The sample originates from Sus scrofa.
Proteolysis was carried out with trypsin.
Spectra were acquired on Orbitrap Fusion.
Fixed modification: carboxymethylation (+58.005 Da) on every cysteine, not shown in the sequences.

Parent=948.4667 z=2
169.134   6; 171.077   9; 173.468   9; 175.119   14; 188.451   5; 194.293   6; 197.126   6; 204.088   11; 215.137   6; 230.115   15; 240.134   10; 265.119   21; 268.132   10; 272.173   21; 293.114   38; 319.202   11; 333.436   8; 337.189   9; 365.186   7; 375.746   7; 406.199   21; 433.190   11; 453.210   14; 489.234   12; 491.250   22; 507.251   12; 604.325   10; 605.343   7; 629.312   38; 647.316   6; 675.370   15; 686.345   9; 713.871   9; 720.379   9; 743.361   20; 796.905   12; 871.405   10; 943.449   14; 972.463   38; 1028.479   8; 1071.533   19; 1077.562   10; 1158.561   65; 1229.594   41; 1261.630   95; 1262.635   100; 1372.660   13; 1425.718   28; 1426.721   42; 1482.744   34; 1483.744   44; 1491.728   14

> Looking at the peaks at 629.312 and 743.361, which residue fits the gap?
A gap of 114.049 fits asparagine (N), residue mass 114.043.

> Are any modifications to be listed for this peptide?
Nope.

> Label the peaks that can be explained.
175.119  y1 +R
272.173  y2 +P
433.190  y3 +C
629.312  y5 +PV
743.361  y6 +N
871.405  y7 +Q
972.463  y8 +T
1071.533  y9 +V
1158.561  y10 +S
1229.594  y11 +A
1425.718  y13 +PV
1482.744  y14 +G
796.905  y15-H2O++
268.132  b3-H2O
453.210  b5-H2O
720.379  b8-H2O
1426.721  y13 M+1
1483.744  y14 M+1

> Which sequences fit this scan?
EGVQGPVASVTQNPVCPR
Confidence: confident
Other candidates: none found

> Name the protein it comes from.
Collagen alpha-1(VII) chain (COL7A1, A0A8D1EJ20), residues 1033 to 1050.